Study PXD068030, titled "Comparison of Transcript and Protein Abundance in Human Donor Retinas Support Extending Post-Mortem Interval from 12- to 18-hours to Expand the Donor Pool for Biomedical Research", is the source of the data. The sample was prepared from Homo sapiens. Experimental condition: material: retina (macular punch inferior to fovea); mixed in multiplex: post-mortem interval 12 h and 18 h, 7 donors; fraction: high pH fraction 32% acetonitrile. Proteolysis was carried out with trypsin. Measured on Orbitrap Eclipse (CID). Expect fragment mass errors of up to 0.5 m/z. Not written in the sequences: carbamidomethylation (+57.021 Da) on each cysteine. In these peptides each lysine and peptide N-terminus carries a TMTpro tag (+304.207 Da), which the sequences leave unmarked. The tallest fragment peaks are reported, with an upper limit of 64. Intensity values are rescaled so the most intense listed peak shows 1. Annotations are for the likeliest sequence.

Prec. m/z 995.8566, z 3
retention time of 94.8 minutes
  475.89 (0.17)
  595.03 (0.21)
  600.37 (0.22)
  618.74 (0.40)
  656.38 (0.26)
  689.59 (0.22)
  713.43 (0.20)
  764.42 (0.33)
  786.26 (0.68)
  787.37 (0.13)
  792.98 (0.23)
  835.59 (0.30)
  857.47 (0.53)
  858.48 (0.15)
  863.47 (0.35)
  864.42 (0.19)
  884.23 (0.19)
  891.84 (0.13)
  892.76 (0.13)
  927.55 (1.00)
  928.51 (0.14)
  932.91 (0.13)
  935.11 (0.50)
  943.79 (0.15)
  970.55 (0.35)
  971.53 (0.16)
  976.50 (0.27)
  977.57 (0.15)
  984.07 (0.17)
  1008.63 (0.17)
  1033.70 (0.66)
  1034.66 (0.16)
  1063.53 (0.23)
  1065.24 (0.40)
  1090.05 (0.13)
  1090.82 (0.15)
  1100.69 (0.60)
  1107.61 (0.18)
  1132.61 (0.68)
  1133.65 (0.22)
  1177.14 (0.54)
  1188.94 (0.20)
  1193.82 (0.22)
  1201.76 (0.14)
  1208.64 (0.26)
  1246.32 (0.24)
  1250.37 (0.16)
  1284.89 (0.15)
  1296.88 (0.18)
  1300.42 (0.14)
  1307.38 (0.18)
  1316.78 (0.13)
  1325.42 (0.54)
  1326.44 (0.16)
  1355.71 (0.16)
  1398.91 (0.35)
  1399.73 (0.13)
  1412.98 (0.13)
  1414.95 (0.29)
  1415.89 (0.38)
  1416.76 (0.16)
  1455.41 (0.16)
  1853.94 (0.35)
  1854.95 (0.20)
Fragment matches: 600.37 y5, 857.47 y7 +AW, 970.55 y8 +L, 1107.61 y9 +H, 1208.64 y10 +T, 1355.71 y11 +F, 1853.94 y16, 927.55 y16^2+, 618.74 y16^3+, 1284.89 y23^2+, 764.42 b4, 863.47 b5 +V, 976.50 b6 +L, 1033.70 b7 +G, 1132.61 b8 +V, 1201.76 b9 +S[Dehydrated], 1415.89 b11 +VD, 1008.63 b16^2+, 1065.24 b17^2+ +L, 1100.69 b18^2+ +A, 1193.82 b19^2+ +W, 1250.37 b20^2+ +I, 1307.38 b21^2+ +N, 786.26 y13^2+ or y6, 858.48 y7 isotope, 864.42 b5 isotope, 971.53 y8 isotope, 977.57 b6 isotope, 1034.66 b7 isotope, 1133.65 b8 isotope, 1416.76 b11 isotope, 1854.95 y16 isotope
Candidate: LGCEVLGVS[Dehydrated]VDSQFTHLAWINTPR
Probability: 0.80
Not ruled out: LGCEVLGVSVDS[Dehydrated]QFTHLAWINTPR (0.05); something unlisted (0.15)
Positional isomers that this scan does not fully resolve.
Source protein: Peroxiredoxin-2 (PRDX2, P32119); Species: Homo sapiens